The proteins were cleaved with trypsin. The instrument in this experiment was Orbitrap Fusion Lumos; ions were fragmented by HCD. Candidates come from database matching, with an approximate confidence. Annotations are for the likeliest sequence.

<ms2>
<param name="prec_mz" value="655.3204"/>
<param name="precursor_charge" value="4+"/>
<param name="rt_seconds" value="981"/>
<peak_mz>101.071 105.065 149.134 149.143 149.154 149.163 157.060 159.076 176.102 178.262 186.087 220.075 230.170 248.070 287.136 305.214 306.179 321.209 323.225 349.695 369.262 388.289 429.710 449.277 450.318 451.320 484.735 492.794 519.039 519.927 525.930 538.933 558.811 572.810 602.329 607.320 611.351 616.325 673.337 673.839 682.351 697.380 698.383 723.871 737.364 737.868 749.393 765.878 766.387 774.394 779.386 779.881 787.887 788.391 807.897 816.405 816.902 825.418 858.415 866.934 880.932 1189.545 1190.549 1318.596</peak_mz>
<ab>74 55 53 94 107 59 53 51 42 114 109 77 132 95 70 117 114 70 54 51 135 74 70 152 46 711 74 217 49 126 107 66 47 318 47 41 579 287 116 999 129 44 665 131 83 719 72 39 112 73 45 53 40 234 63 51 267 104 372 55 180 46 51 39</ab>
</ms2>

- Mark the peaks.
  * 101.07 = imm(Q)
* 159.08 = internal TG
* 186.09 = internal GQ
* 220.08 = internal C[Carbamidomethyl]S-CO
* 248.07 = internal C[Carbamidomethyl]S
* 287.14 = internal QTG
* 305.21 = intact tag
* 306.18 = y2++
* 349.70 = y3++
* 369.26 = b1++
* 429.71 = y4++
* 449.28 = b2++
* 451.32 = y1
* 484.74 = y5-H2O++
* 492.79 = b3++
* 572.81 = b4++
* 607.32 = b5-H2O++
* 611.35 = y2
* 616.33 = b5++
* 673.84 = b6++
* 698.38 = y3
* 737.87 = b7++
* 779.39 = b8-H2O++
* 779.88 = b8-NH3++
* 788.39 = b8++
* 807.90 = b9-H2O++
* 816.90 = b9++
* 858.42 = y4
* 880.93 = b10++

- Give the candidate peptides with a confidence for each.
  [TMTpro]-K[TMTpro]C[Carbamidomethyl]SC[Carbamidomethyl]SDQTGQC[Carbamidomethyl]SC[Carbamidomethyl]K[TMTpro]
Conf.: 99%

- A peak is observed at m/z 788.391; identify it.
  Identity of m/z 788.391: b8++ - the first 8 residues (KCSCSDQT), charge 2+.